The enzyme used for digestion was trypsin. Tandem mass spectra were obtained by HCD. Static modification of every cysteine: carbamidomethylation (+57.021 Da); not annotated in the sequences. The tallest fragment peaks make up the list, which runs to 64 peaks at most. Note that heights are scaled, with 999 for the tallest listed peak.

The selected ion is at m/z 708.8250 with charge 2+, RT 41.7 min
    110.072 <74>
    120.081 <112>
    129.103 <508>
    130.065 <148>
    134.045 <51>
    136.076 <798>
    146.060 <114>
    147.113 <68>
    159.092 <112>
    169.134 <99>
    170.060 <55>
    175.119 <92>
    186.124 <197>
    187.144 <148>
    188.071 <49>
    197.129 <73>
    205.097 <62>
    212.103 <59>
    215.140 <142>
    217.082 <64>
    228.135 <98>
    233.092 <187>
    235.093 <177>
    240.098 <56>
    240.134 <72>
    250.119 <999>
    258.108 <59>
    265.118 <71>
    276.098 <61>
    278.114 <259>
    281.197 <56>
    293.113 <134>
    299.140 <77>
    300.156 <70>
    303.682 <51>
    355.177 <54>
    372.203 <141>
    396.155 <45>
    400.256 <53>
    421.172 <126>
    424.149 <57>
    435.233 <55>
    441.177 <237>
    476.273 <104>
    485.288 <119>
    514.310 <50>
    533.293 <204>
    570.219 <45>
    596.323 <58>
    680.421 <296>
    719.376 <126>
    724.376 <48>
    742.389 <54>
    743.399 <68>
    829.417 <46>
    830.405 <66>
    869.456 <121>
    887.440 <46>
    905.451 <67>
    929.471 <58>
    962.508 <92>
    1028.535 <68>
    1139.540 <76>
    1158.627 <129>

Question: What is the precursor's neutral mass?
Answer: First m/z − 1.00728, then × 2: 1415.635 Da.

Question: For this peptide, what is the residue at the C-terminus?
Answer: It is aspartate (D).

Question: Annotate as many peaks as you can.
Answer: 134.045 is y1 +D; 235.093 is y2 +T; 476.273 is y4 +KL; 533.293 is y5 +G; 719.376 is y6 +W; 1139.540 is y9 +YEQ; 278.114 is b2 +NY; 441.177 is b3 +Y; 570.219 is b4 +E; 217.082 is y2-H2O; 829.417 is y7-H2O; 830.405 is y7-NH3; 424.149 is b3-NH3; 250.119 is a2; 186.124 is int. GK; 187.144 is int. LT-CO; 197.129 is int. LT-H2O; 215.140 is int. LT; 240.098 is int. EQ-H2O; 258.108 is int. EQ; 265.118 is int. YE-CO; 293.113 is int. YE; 372.203 is int. WGK; 400.256 is int. GKLT; 421.172 is int. YEQ; 485.288 is int. WGKL; 136.076 is imm Y; 159.092 is imm W

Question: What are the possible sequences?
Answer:
1) NYYEQWGKLTD 99%